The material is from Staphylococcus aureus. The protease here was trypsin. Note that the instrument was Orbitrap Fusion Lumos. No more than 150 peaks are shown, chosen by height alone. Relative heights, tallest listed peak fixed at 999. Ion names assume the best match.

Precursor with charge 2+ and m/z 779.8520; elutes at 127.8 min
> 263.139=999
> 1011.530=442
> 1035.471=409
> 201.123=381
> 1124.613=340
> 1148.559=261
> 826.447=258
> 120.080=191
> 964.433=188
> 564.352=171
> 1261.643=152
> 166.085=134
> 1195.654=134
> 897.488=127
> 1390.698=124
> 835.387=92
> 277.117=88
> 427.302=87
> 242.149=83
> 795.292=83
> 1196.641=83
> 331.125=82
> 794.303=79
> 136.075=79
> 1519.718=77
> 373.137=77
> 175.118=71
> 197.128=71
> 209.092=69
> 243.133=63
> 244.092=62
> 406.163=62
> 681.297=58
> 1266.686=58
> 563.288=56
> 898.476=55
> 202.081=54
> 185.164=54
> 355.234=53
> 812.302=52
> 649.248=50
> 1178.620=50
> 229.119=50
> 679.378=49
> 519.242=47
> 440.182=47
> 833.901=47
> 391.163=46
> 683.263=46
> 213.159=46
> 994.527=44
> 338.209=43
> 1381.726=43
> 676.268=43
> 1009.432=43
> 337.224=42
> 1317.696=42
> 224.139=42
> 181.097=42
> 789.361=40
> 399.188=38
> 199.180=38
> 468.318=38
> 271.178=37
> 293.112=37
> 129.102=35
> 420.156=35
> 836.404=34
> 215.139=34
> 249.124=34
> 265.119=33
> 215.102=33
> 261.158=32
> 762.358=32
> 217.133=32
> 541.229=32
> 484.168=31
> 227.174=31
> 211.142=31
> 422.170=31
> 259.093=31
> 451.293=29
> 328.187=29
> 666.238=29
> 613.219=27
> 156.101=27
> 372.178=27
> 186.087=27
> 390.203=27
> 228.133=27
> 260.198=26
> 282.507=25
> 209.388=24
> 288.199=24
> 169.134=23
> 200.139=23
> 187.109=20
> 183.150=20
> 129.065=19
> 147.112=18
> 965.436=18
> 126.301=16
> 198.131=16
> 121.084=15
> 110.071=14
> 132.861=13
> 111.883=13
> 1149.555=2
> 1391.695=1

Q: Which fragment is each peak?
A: 166.085 y1 +F, 263.139 y2 +P, 293.112 b2 +EY, 440.182 b3 +F, 683.263 b5 +EN, 812.302 b6 +E, 422.170 b3-H2O, 666.238 b5-NH3, 794.303 b6-H2O, 795.292 b6-NH3, 265.119 a2, 372.178 int EEL, 373.137 int ENE, 391.163 int FEN, 120.080 imm. F, 136.075 imm. Y, 121.084 imm. F isotope

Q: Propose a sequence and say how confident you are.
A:
- EYFENEELIEPF | near certain

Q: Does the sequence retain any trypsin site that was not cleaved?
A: Count: 0.